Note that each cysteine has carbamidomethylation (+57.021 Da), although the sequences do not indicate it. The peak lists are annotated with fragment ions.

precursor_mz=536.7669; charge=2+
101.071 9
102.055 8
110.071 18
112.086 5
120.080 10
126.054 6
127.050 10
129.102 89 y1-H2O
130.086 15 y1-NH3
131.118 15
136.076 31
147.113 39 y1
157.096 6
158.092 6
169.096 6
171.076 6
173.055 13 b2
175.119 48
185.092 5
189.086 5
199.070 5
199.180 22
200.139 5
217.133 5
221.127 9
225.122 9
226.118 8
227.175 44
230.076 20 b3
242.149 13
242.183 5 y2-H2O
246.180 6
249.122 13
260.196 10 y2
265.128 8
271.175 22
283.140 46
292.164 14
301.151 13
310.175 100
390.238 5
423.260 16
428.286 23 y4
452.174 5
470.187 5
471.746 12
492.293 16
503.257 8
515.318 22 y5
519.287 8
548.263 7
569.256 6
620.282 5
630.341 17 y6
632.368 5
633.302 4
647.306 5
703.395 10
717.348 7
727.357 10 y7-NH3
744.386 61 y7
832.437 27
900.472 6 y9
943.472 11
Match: GDGVNDSPALK (confidence 99%)
Modified residues: none
Mass error: -0.4 ppm
Intensity explained: 32%
Observed mass: 1071.519 Da

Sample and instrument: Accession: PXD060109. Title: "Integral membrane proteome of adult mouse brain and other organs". The sample derives from Mus musculus. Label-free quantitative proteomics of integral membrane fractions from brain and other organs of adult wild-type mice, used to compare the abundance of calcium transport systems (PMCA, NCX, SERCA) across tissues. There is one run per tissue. Recorded for this sample: genotype: wild type; material: intestine; extract: integral membrane fraction (carbonate-extracted); time: adult. The digesting enzyme was trypsin.